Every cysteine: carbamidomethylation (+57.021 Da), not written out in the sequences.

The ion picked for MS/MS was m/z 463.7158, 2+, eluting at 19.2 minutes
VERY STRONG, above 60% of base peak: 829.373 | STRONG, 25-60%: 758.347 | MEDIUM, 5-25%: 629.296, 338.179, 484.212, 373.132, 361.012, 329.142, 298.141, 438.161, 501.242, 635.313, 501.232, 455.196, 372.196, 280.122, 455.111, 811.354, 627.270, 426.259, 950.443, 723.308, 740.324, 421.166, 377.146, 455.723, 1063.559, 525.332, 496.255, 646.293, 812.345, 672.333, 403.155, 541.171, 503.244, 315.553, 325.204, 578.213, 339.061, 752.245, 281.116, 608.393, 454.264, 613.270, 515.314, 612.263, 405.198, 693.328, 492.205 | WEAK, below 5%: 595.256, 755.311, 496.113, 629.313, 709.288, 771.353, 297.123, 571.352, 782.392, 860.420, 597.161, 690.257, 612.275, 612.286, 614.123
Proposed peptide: PAEQYYR
Certainty: 99%
Calculated monoisotopic mass: 925.4294 Da
Cleavages seen: 5 of 6
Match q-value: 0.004
Observed mass: 925.417 Da
Peptide ends: one end was not made by the enzyme
Interpreted peaks: 280.12: b3-H2O | 298.14: b3 | 329.14: internal-AEQ | 338.18: y2 | 403.16: internal-EQY-H2O | 421.17: internal-EQY | 484.21: y3-NH3 | 492.21: internal-AEQY | 501.24: y3 | 612.28: y4-NH3 | 629.30: y4 | 740.32: y5-H2O | 758.35: y5 | 811.35: y6-H2O | 812.35: y6-NH3 | 829.37: y6

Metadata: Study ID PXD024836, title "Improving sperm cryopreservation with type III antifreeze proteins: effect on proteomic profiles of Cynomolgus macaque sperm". Conditions of this sample: organism: Macaca fascicularis; material: sperm. Proteolysis: trypsin. The mass spectrometer used for acquisition was timsTOF Pro.